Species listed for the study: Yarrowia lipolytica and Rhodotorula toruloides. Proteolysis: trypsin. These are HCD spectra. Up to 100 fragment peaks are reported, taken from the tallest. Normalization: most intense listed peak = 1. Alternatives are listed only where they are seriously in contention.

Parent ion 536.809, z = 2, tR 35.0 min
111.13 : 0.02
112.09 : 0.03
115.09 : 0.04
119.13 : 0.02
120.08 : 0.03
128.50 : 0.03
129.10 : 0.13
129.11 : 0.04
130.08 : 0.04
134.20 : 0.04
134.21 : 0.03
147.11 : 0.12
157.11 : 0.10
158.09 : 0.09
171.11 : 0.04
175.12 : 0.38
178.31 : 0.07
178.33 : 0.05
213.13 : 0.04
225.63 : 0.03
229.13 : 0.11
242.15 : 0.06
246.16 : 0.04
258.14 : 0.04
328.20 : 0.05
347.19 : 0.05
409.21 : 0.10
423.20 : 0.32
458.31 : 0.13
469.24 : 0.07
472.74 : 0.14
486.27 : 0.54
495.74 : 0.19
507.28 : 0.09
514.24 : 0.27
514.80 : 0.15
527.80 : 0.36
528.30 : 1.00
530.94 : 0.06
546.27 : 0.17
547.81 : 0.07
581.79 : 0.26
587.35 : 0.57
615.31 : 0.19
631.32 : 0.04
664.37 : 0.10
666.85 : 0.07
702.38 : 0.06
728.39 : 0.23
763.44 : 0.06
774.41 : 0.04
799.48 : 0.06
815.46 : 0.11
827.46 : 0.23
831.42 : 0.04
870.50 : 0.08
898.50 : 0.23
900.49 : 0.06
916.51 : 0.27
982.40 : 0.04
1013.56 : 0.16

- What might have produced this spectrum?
  1. RTIDEIVAR (prob. 0.99)

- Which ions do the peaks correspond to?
  175.12 [y1], 246.16 [y2], 458.31 [y4], 587.35 [y5], 702.38 [y6], 815.46 [y7], 916.51 [y8], 486.27 [b4], 615.31 [b5], 728.39 [b6], 827.46 [b7], 898.50 [b8], 157.11 [y1-H2O], 158.09 [y1-NH3], 229.13 [y2-NH3], 328.20 [y3-NH3], 469.24 [b4-NH3], 129.11 [a1], 870.50 [a8], 527.80 [precursor-H2O++], 528.30 [precursor-NH3++], 171.11 [internal-VA], 112.09 [Imm-R-NH3]

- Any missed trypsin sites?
  1 missed, following R1.